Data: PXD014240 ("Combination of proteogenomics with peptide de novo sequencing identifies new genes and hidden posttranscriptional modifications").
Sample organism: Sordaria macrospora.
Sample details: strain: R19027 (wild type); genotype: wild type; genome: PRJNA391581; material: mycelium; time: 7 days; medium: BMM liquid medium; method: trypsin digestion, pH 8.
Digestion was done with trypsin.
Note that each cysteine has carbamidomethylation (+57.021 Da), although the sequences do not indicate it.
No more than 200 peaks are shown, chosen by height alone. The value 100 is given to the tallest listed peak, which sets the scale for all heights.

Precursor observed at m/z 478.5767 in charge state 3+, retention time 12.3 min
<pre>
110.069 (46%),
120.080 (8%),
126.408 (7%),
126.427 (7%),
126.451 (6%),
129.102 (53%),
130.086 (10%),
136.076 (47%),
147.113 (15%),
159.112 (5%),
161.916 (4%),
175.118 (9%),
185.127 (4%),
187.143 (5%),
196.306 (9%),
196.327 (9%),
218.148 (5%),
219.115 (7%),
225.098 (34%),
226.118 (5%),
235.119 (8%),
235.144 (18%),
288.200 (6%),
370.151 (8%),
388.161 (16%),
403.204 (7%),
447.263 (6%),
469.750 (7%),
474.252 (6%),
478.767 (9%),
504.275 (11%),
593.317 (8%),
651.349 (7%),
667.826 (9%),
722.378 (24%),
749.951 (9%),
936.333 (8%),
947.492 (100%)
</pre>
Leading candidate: VYSHPQAFGQTAK (firm, 99%)
Mods: none; Molecular formula: C65H96N18O19; Monoisotopic mass: 1432.7099 Da; Precursor mass error: -1.1 ppm; Matched intensity: 78%; Source protein: prephenate dehydratase (SMACR_12089, A0A8S8ZTI3); Residues: 144-156; Species: Sordaria macrospora; Measured neutral mass: 1432.708 Da; Residues whose order the peaks leave open: Y2-H4, P5-Q6, Q10-T11
Ion assignments:
y1 +K	147.113
y2 +A	218.148
y4 +QT	447.263
y5 +G	504.275
y6 +F	651.349
y7 +A	722.378
y9 +PQ	947.492
y9++	474.252
y12++ +YSH	667.826
y1-H2O	129.102
y1-NH3	130.086
a2	235.144
int. SH	225.098
int. PQ	226.118
int. HP	235.119
int. YSH-H2O	370.151
int. YSH	388.161
immonium H	110.069
immonium F	120.080
immonium Y	136.076